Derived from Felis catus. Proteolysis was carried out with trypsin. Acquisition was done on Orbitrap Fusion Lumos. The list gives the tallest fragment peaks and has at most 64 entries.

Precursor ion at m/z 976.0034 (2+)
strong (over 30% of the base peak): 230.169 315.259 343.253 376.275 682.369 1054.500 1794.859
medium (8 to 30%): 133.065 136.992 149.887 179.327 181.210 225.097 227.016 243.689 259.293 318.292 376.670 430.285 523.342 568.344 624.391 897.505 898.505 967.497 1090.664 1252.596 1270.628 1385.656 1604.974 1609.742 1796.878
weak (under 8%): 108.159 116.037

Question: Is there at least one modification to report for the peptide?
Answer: Yes, list a TMT 6/10/11-plex tag on the N-terminus, carbamidomethylation on C8 and a TMT 6/10/11-plex tag on K12.

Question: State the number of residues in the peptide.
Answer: It has 12 residues.

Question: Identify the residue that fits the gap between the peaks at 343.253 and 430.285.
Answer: The match is serine (S): gap 87.032, residue mass 87.032.

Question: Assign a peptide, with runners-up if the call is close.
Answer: (tmt)-ISHDQEDC(cam)LTFK(tmt) (prob. 99%)

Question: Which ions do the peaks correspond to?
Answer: 225.097 internal SH; 230.169 cleaved tag; 315.259 a1+; 343.253 b1+; 376.275 y1+; 430.285 b2+; 523.342 y2+; 624.391 y3+; 682.369 b4+; 897.505 y5+; 967.497 prec-NH3++; 1054.500 b7+; 1252.596 y8-NH3+

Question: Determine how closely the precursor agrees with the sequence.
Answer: The calculated m/z comes out at 976.0034, for an error of 0.0 ppm.

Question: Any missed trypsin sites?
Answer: It has none.

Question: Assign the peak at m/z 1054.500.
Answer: m/z 1054.500 is due to b7+, that is, the first 7 residues (ISHDQED), charge 1+.